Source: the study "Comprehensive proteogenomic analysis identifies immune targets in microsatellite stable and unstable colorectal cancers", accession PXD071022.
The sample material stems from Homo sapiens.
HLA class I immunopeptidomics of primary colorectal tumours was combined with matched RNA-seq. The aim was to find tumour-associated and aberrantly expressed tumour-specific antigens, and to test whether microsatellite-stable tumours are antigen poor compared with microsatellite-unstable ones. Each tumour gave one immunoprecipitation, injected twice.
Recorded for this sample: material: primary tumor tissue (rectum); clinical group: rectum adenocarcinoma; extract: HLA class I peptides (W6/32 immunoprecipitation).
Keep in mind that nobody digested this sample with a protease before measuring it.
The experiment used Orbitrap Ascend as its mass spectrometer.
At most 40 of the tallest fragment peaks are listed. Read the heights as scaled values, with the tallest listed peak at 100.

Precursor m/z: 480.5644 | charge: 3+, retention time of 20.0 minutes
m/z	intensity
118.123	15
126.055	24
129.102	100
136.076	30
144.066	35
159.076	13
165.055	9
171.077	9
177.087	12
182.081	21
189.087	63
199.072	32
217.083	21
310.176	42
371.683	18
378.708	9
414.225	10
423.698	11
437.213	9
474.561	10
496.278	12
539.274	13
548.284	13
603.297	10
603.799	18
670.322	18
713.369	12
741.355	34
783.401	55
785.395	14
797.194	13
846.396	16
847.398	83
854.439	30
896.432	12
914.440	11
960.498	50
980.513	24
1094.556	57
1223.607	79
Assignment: DTENQNNKSVKY
Match probability: 0.99
Modifications: none
Chemical formula: C59H94N18O24
Monoisotopic mass: 1438.6688 Da
Error: +1.8 ppm
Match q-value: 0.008
Protein: Eukaryotic translation initiation factor 2-alpha kinase 1 (EIF2AK1, Q9BQI3)
Residues: 296-307
Residues whose order the peaks leave open: D1-T2, Q5-K8, S9-V10
Identified fragments: 182.081: y1, 310.176: y2, 496.278: y4, 980.513: y8, 1094.556: y9, 1223.607: y10, 217.083: b2, 539.274: y9-NH3++, 603.297: y10-H2O++, 603.799: y10-NH3++, 199.072: b2-H2O, 189.087: a2, 474.561: p-H2O+++, 136.076: imm. Y